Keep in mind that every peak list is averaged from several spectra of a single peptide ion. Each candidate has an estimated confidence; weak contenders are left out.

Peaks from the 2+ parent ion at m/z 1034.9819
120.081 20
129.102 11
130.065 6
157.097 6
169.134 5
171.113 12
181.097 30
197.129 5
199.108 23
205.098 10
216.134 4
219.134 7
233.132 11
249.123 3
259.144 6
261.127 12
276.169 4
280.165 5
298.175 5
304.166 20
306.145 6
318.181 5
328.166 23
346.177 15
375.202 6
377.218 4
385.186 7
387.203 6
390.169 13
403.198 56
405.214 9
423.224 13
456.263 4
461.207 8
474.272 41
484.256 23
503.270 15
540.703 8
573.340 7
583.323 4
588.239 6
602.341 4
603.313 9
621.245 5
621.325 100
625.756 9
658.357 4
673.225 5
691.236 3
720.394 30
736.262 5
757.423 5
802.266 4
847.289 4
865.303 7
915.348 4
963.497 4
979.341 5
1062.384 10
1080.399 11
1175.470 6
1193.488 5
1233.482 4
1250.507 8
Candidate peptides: {"M[Oxidation]IEAC[Carbamidomethyl]DENTIGVVPTFGVT": 0.99}
Mods: oxidation on M1 and carbamidomethylation on C5 | Formula: C88H141N21O32S2 | Calculated monoisotopic mass: 2067.9493 Da | Share of listed intensity explained: 73% | Bond coverage: 13 of 18 | Order not shown by the fragments: M1-I2, C5-D6, P14-T15, F16-G17, V18-T19
Fragment assignments:
120.081  imm F
129.102  internal-GV-CO
157.097  internal-GV
171.113  internal-IG
181.097  internal-PT-H2O
197.129  b2-CH4SO
199.108  internal-PT
205.098  internal-FG
219.134  y2
233.132  a2
249.123  internal-TF
261.127  b2
280.165  internal-VPT-H2O
298.175  internal-VPT
304.166  internal-FGV
306.145  internal-TFG
328.166  internal-PTF-H2O
346.177  internal-PTF
390.169  b3
403.198  internal-PTFG
405.214  y4-H2O
423.224  y4
461.207  b4
603.313  y6-H2O
621.325  y6
720.394  y7
736.262  b6
847.289  b7-H2O
865.303  b7
915.348  b8-CH4SO
979.341  b8
1062.384  b9-H2O
1080.399  b9
1175.470  b10-H2O
1193.488  b10
1233.482  b11-NH3
1250.507  b11

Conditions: Derived from Escherichia coli. Fragmentation type: HCD.